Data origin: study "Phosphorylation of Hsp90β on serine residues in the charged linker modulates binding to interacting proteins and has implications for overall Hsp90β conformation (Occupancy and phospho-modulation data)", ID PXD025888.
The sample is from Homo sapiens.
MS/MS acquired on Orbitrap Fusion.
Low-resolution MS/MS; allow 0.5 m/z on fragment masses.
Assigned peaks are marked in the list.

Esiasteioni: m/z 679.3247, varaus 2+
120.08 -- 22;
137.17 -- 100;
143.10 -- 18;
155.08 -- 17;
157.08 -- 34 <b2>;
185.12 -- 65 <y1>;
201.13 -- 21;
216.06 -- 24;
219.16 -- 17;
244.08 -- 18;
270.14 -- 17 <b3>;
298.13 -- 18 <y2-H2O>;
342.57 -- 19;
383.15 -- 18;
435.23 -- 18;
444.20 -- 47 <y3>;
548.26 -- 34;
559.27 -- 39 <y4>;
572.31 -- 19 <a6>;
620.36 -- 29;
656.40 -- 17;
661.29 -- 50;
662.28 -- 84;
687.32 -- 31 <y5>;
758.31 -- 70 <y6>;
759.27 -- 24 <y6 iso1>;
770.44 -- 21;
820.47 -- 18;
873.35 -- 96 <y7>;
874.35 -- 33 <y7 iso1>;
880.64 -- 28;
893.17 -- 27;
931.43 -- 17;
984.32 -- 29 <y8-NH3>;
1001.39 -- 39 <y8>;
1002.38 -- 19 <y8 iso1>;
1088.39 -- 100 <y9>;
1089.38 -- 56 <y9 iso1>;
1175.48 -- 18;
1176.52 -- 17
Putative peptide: VGLSQDAQDQMR[Label:13C(6)15N(4)] (0.99)
PTMs: a heavy SILAC label on R12
Calculated mass: 1356.6331 Da
Error: +1.3 ppm
Bonds covered: 9 of 11
From protein: Serine/threonine-protein kinase LATS1 (LATS1, O95835)
Location: 671-682
Protein's organism: Homo sapiens
Observed mass: 1356.635 Da